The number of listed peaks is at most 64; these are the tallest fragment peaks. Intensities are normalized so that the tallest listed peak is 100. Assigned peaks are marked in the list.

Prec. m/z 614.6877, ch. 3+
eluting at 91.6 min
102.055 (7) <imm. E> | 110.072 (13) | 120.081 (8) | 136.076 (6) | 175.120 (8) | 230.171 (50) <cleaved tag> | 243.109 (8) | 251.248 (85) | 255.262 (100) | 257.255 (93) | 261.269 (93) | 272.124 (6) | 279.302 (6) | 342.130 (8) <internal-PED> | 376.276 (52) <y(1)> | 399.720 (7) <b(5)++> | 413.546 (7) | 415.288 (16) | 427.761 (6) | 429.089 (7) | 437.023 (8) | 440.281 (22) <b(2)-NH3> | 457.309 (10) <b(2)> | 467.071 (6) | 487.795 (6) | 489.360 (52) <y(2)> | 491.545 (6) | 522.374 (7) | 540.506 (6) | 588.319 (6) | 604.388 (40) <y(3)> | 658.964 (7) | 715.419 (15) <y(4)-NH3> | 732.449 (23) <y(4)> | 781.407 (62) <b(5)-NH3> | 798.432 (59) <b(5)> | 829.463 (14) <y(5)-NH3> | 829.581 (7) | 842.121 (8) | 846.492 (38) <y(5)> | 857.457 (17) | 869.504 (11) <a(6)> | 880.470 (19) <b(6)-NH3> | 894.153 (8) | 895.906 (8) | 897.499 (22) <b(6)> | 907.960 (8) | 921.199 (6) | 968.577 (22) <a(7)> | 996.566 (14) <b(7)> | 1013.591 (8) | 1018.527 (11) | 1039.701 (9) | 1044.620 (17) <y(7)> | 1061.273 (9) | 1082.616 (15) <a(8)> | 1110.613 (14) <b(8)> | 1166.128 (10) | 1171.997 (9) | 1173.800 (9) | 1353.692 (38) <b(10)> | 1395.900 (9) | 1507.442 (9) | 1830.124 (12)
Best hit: (tmt)-ARPEDVVNQDLK(tmt)
Certainty: 0.99
PTMs: a TMT 6/10/11-plex tag on the N-terminus and a TMT 6/10/11-plex tag on K12 | Formula: C74[13C]8H138N20[15N]2O25 | Calculated monoisotopic mass: 1841.0413 Da | Error: +0.0 ppm | Bonds covered: 8 of 11 | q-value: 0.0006 | From protein: Parvin (MGAL_10B016136, A0A8B6E2B2) | Location: 334-345 | Stretches of unproven order: A1-R2, P3-D5

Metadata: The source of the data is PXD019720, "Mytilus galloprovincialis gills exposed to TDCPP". Sample: Mytilus galloprovincialis. Experimental condition: run type: fraction series; material: gills; mixed conditions: control, solvent control (acetone) and TDCPP 10 µg/L at 7 and 28 days; extract: high pH reversed-phase peptide fraction; fraction: fraction 3. The proteins underwent trypsin digestion. Acquired on LTQ Orbitrap Elite.